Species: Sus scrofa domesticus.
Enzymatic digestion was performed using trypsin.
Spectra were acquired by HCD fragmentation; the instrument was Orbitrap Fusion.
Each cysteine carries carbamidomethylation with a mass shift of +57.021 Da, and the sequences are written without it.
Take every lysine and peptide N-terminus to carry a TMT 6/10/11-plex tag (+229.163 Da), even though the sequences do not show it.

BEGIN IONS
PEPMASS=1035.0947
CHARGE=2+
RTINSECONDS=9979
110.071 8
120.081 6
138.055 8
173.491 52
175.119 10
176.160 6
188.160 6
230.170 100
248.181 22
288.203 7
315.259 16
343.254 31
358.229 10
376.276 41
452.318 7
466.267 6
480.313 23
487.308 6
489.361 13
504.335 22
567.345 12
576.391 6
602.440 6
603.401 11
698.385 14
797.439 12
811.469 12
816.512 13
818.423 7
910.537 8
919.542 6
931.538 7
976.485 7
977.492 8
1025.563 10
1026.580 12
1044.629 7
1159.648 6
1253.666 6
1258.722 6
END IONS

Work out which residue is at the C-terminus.
Residue: lysine (K).

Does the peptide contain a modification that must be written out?
No modification to report.

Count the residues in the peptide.
14 amino acid residues.

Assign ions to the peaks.
376.276,y(1) +K
504.335,y(2) +Q
603.401,y(3) +V
816.512,y(5) +NV
931.538,y(6) +D
1044.629,y(7) +L
1159.648,y(8) +D
1258.722,y(9) +V
343.254,b(1) +L
480.313,b(2) +H
567.345,b(3) +S
698.385,b(4) +M
811.469,b(5) +I
910.537,b(6) +V
1025.563,b(7) +D
1253.666,b(9) +LD
487.308,y(2)-NH3
315.259,a(1)
452.318,a(2)
1026.580,precursor-NH3^2
110.071,Imm-H
230.170,tag ion

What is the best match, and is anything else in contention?
LHSMIVDLDNVVQK [very strong]

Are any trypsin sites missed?
There are none.